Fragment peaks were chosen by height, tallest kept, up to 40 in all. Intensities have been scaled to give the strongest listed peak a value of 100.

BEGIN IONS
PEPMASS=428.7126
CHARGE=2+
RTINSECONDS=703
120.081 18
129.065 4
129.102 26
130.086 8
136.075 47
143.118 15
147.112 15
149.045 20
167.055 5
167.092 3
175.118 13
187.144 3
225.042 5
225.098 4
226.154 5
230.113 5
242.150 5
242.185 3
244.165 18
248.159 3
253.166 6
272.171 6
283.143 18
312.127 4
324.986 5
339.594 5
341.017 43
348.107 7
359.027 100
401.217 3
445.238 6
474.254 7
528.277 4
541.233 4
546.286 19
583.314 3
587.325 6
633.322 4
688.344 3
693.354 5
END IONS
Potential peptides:
* YFTGGSPK [confident]
Mods: none; Molecular formula: C40H57N9O12; Theoretical neutral mass: 855.4127 Da; Explained intensity: 39%; Bonds covered: 5 of 7; Measured neutral mass: 855.411 Da
Ions assigned: 136.075 (immonium Y), 129.102 (y1-H2O), 546.286 (y6), 244.165 (y2), 120.081 (immonium F), 283.143 (a2), 147.112 (y1), 130.086 (y1-NH3), 445.238 (y5), 226.154 (y2-H2O), 693.354 (y7), 528.277 (y6-H2O)

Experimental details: Species of origin: Arabidopsis thaliana. Recorded for this sample: material: anthers; time: flower stage 12-15; extract: immunoprecipitate. Proteins were proteolysed with trypsin. Recorded with HCD fragmentation (instrument: LTQ).